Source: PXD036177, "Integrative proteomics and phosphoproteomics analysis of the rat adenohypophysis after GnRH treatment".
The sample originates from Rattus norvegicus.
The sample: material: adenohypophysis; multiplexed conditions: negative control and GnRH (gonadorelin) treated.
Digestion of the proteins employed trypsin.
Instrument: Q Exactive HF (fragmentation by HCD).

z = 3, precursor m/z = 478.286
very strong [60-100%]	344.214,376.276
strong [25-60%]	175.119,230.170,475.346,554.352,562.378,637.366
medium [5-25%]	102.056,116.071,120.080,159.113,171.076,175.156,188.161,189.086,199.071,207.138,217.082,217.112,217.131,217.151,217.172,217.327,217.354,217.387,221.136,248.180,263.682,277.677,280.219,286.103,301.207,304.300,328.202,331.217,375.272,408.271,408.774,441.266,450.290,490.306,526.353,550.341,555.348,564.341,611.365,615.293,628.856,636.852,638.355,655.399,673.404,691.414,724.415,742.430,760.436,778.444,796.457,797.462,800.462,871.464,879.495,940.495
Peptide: [TMT6plex]-NPLTSESVK[TMT6plex]
Confidence: 99%
Molecular formula: C57[13C]8H111N13[15N]2O20 | Calculated mass: 1431.8339 Da | Bonds covered: 8 of 8 | Protein match: Phosphoglucomutase 2 (Pgm2, F7FLB2) | Location: 59-67 | Organism: Rattus norvegicus | Observed mass: 1431.836 Da
Fragment assignments:
376.276,y1
475.346,y2
562.378,y3
691.414,y4
778.444,y5
879.495,y6
344.214,b1
441.266,b2
554.352,b3
655.399,b4
742.430,b5
871.464,b6
673.404,y4-H2O
760.436,y5-H2O
724.415,b5-H2O
940.495,b7-H2O
526.353,a3
171.076,int(TS-H2O)
189.086,int(TS)
199.071,int(SE-H2O)
217.082,int(SE)
102.056,immonium E
230.170,whole tag